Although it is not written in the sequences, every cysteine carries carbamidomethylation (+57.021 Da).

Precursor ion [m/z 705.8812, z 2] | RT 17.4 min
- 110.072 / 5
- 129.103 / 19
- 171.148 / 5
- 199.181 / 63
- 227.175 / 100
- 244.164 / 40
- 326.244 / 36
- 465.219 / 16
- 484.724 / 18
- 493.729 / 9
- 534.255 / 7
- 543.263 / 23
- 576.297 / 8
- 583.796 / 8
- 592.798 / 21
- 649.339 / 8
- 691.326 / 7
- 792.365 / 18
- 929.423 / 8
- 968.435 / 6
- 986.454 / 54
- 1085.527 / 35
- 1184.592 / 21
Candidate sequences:
- IIVVGHTDTSGSPK: 99%
Calculated monoisotopic mass: 1409.7514 Da; Precursor error: -2.5 ppm; Share of listed intensity explained: 99%; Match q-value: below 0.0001; Protein: Outer membrane protein (CCNA_03609, A0A0H3CCM9); Organism: Caulobacter vibrioides; Observed mass: 1409.748 Da
Peak assignments:
- 110.072 / 5 immonium H
- 129.103 / 19 y1-H2O
- 171.148 / 5 unassigned
- 199.181 / 63 a2
- 227.175 / 100 b2
- 244.164 / 40 y2
- 326.244 / 36 b3
- 465.219 / 16 y9(2+)
- 484.724 / 18 y10-H2O(2+)
- 493.729 / 9 y10(2+)
- 534.255 / 7 y11-H2O(2+)
- 543.263 / 23 y11(2+)
- 576.297 / 8 y6
- 583.796 / 8 y12-H2O(2+)
- 592.798 / 21 y12(2+)
- 649.339 / 8 y13(2+)
- 691.326 / 7 y7
- 792.365 / 18 y8
- 929.423 / 8 y9
- 968.435 / 6 y10-H2O
- 986.454 / 54 y10
- 1085.527 / 35 y11
- 1184.592 / 21 y12

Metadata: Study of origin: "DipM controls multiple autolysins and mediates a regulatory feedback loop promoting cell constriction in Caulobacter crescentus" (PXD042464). Taxonomy: Caulobacter vibrioides. Recorded for this sample: strain: NA1000 derivative; material: cells; extract: anti-FLAG co-immunoprecipitation after formaldehyde crosslinking. Proteins were cut into peptides with trypsin. For these measurements the instrument was Q Exactive Plus and fragmentation was done by HCD.